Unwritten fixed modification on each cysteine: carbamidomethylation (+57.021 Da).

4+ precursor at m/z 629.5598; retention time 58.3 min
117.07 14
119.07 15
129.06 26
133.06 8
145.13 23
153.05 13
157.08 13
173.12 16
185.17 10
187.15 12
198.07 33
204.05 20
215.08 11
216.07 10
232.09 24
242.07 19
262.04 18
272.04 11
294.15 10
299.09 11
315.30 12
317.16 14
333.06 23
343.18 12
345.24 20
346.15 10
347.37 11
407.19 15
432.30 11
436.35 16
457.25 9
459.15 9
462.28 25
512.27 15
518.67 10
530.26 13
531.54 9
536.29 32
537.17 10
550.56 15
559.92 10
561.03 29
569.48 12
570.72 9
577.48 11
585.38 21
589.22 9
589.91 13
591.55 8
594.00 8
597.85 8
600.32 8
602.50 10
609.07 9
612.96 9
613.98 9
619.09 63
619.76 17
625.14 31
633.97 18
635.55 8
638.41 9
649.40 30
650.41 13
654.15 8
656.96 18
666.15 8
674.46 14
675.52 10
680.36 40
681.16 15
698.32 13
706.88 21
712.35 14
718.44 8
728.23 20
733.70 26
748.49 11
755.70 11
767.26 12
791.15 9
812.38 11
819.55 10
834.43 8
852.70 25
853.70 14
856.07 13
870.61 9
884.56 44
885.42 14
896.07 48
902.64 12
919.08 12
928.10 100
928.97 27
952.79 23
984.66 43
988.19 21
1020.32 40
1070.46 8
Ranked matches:
#1 GSATCALSGSNDKFGKDAVLELM[Oxidation]K | high
Modifications: oxidation on M23
Formula: C105H175N29O38S2
Monoisotopic mass: 2514.2094 Da
Explained intensity: 34%
Protein: Elongation factor Tu (tuf, A0A147J9N6)
Location: 174-197
Stretches of unproven order: G1-S2, A3-T4, S8-G9, D12-D17, A18-V19, M23-K24
Interpreted peaks:
117.07 → a(2)
145.13 → b(2)
198.07 → b(3)-H2O
294.15 → y(2)
317.16 → b(4)
407.19 → y(3)
530.26 → b(6)-H2O
536.29 → y(4)
537.17 → y(4) isotope
619.09 → y(17) 3+
649.40 → y(5)
650.41 → y(5) isotope
680.36 → y(19) 3+
748.49 → y(6) or b(8)
755.70 → y(13) 2+
812.38 → y(14) 2+
819.55 → y(7)
856.07 → y(15) 2+
884.56 → y(16) 2+ or b(18) 2+
928.10 → y(17) 2+
984.66 → y(18) 2+
1020.32 → y(19) 2+

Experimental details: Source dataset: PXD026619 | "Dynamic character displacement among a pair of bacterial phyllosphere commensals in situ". Organisms in this study: Rhizobium sp. Leaf68 and Sphingomonas sp. Leaf257. Protease for the digest: trypsin. The instrument in this experiment was Orbitrap Fusion; ions were fragmented by HCD. Fragment tolerance: 0.5 m/z.